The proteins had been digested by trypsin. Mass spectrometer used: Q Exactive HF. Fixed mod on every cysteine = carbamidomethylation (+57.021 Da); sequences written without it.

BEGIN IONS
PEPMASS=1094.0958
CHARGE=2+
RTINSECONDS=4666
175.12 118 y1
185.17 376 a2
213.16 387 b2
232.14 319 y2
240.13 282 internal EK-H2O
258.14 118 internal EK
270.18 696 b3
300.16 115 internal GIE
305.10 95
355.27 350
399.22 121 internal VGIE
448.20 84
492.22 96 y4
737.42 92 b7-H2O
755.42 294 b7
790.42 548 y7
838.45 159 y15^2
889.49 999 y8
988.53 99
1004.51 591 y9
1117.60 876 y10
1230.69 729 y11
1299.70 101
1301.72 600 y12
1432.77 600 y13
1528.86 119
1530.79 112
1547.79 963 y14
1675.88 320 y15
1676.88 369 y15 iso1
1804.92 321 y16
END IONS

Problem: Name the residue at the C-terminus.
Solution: Residue: arginine (R).

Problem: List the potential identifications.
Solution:
1. IVGIEKDMAIIDVGLKMEGR (99%)

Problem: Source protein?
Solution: 30S ribosomal protein S1 (SAMN04488557_0384, A0A1I7MV01, Hyphomicrobium facile), residues 40 to 59 (not unique: other genes encoding it, 1).

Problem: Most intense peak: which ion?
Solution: Ion: y8. m/z: 889.49. Corresponds to the last 8 residues (VGLKMEGR), charge 1+.

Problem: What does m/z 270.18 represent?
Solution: m/z 270.18 is b3: the first 3 residues (IVG), charge 1+.